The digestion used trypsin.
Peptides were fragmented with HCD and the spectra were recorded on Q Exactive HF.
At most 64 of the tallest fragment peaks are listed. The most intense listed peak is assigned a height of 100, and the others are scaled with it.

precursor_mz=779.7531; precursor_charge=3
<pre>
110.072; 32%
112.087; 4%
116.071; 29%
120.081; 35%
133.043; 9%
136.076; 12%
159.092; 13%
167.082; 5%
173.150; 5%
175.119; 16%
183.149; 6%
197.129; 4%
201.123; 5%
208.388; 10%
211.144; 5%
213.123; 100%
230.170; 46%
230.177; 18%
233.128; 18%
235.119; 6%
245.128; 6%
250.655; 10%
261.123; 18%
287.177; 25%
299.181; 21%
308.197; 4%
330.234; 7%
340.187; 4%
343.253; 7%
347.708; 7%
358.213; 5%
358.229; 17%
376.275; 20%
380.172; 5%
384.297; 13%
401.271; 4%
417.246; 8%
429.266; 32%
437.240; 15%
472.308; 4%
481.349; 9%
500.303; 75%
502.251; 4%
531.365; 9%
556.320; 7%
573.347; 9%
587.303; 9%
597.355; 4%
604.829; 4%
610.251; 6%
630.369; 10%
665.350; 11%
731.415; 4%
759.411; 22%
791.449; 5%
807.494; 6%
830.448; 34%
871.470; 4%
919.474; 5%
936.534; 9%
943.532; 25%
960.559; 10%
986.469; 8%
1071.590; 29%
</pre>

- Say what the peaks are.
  [(175.119, "y(1) +R"), (573.347, "y(4) +IRE"), (287.177, "y(4)^2"), (502.251, "y(7)^2 +WED"), (587.303, "y(9)^2 +AV"), (919.474, "y(15)^2"), (358.229, "b(1) +(+229.16)-Q"), (429.266, "b(2) +A"), (500.303, "b(3) +A"), (597.355, "b(4) +P"), (807.494, "b(6) +PI"), (936.534, "b(7) +E"), (556.320, "y(4)-NH3"), (986.469, "y(7)-NH3"), (330.234, "a(1)"), (401.271, "a(2)"), (472.308, "a(3)"), (308.197, "internal PPI"), (340.187, "internal PIE"), (437.240, "internal PPIE"), (665.350, "internal PPIELD"), (112.087, "imm. R-NH3"), (159.092, "imm. W"), (230.170, "cleaved tag")]

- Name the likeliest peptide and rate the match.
  1. (+229.16)-QAAPPIELDAVWEDIRER: 99%
Probably mixed in: (+229.16)-ISAEEALQHPYFSDFC(+57.02)PP, 3+, precursor 779.71. Ions: y(1) 116.071, y(2) 213.123, b(4) 630.369, b(5) 759.411, b(6) 830.448, b(7) 943.532, b(8) 1071.590